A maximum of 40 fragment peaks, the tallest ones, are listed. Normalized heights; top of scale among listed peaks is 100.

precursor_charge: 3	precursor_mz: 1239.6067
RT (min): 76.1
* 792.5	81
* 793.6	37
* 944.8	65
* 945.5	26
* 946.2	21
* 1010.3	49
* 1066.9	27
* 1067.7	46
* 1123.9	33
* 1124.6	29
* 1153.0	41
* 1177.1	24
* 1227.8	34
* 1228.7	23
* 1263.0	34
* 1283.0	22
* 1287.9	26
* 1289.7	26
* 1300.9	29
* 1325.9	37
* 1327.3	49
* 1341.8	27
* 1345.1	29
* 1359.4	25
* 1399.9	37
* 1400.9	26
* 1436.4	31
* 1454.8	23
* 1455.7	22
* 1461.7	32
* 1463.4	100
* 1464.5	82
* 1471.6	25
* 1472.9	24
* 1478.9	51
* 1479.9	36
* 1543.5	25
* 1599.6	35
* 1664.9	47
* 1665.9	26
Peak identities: 792.5 (y7); 944.8 (y16²⁺); 1010.3 (y17²⁺); 1066.9 (y18²⁺); 1123.9 (y19²⁺); 1399.9 (y23²⁺); 1478.9 (y25²⁺); 1471.6 (b12); 1463.4 (b24²⁺); 1124.6 (b28³⁺); 793.6 (y7+i)
ID: FNKDQQSAFYEILNMPNLNEEQRN(deam)GFIQSLK
Confidence: 0.75
Observed mass: 3715.798 Da

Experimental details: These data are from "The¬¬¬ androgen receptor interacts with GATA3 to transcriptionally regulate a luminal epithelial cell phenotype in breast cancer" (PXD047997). Organism of origin: Homo sapiens. Sample conditions: material: breast cancer cell line chromatin; extract: chromatin immunoprecipitation (RIME). Protease used: trypsin. These are CID spectra acquired on LTQ Orbitrap Velos. The fragment scans are low resolution (about ±0.5 m/z).